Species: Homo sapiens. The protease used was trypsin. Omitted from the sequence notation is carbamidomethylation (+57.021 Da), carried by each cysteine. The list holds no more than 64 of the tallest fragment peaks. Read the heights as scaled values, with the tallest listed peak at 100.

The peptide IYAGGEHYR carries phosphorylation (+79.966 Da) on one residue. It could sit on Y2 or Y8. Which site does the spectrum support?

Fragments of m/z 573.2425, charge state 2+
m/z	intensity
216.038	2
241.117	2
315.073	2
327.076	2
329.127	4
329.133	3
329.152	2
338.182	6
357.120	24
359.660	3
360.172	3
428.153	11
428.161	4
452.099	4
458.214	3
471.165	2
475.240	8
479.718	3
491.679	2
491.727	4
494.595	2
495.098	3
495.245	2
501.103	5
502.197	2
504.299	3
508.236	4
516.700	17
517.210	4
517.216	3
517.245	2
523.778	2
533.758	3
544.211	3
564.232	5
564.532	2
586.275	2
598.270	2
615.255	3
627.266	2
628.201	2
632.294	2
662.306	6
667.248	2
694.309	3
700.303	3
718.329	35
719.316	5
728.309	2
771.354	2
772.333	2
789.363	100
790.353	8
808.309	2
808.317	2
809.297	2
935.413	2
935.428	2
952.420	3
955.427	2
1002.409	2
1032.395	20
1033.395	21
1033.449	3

b_2 at 357.120, y_6 at 718.329 and y_7 at 789.363 can be matched with the modification on Y2, but not with it on Y8. The peptide is IY[+79.9663]AGGEHYR, with the modification on Y2.

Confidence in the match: 99%
Peak labels: internal-Y[+79.9663]A 315.073, a_2 329.127, y_2 338.182, b_2 357.120, y_6^2 359.660, b_3 428.161, y_3-NH3 458.214, y_3 475.240, y_8^2 516.700, parent-H2O^2 564.232, y_4-H2O 586.275, y_6 718.329, y_7-H2O 771.354, y_7-NH3 772.333, y_7 789.363, b_7 808.309, y_8 1032.395, y_8 M+1 1033.395